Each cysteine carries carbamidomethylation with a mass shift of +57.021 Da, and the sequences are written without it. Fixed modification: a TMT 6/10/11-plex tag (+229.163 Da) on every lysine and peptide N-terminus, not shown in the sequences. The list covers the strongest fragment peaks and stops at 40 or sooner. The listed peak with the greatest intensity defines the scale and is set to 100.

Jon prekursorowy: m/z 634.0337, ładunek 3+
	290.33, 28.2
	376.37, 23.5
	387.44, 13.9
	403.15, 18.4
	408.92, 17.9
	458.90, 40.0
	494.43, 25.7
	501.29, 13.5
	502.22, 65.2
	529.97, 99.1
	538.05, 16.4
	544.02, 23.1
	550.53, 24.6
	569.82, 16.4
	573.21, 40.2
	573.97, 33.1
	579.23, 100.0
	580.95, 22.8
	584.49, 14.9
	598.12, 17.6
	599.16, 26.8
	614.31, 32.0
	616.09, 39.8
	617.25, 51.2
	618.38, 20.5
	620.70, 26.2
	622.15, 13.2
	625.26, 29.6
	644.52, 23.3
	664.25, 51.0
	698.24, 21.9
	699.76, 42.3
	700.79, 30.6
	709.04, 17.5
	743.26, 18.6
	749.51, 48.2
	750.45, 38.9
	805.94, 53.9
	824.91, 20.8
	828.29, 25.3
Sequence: GVTPGGAFAAVVAAVLDR
Certainty: highly likely
Could also be: none found
Chemical formula: C83[13C]4H143N22[15N]O24 | Mass error: +0.6 ppm | Share of listed intensity explained: 49% | Organism: Paratrimastix pyriformis | Precursor neutral mass: 1899.079 Da | Order not fixed by the main ion series: G1-P4, G5-A9, D17-R18
Fragment ions:
- y2, 290.33
- y3, 403.15
- b9^2, 494.43
- y4, 502.22
- b10^2, 529.97
- y5, 573.21
- b11^2, 579.23
- b4, 584.49
- y6, 644.52
- b13^2, 664.25
- b14^2, 699.76
- y7, 743.26
- b15^2, 749.51
- b16^2, 805.94

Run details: The sample originates from Paratrimastix pyriformis. Recorded for this sample: material: cells; tmt channels: differential centrifugation subcellular fractions (LOPIT). Enzyme: trypsin. Instrument: Orbitrap Fusion; fragmentation: CID. Low-resolution MS/MS; allow 0.5 m/z on fragment masses.